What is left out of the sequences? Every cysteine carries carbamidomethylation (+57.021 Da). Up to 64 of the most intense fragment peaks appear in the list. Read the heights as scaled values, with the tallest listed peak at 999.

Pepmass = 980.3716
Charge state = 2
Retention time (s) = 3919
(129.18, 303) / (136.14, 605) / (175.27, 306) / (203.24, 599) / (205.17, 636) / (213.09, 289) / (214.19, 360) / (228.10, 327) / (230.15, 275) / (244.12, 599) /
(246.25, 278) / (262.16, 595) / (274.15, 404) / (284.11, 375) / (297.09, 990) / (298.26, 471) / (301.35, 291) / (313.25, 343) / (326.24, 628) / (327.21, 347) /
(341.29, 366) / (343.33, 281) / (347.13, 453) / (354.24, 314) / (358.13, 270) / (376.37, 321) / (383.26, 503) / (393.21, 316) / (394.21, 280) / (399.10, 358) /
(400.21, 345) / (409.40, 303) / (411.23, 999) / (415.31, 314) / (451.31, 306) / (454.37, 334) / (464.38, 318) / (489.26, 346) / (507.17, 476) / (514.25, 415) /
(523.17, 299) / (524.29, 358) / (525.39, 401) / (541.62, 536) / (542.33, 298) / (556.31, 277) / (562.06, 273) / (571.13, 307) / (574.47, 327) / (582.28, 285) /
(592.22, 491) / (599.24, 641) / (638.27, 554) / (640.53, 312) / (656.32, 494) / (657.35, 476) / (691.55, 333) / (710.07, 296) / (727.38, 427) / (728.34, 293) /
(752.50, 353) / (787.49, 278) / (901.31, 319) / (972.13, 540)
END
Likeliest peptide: SDAPDLGAAGGM(ox)GGMGGMGGMM(ox) 60%; or SDAPDLGAAGGMGGMGGM(ox)GGM(ox)M 15%; or SDAPDLGAAGGM(ox)GGMGGMGGM(ox)M 15%
Neutral mass: 1958.729 Da
Peak annotations under the best match:
- b(2), 203.24
- a(3), 246.25
- b(3), 274.15
- y(2), 297.09
- a(4), 343.33
- y(3), 354.24
- y(4)-H2O, 393.21
- y(4), 411.23
- y(5), 542.33
- b(6)-NH3 or y(6)-NH3, 582.28
- y(6), 599.24
- y(7)-H2O or b(7)-H2O, 638.27
- b(7) or y(7), 656.32
- b(8), 727.38
- y(8), 787.49
- y(10), 901.31

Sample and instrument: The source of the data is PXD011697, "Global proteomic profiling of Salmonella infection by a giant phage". Conditions of this sample: organism: Salmonella enterica serovar Typhimurium; material: cells; medium: M9CA medium with glucose. The digest was prepared with trypsin. Instrument of acquisition: Orbitrap Fusion Lumos. Fragment masses are of low resolution, good to about 0.5 m/z.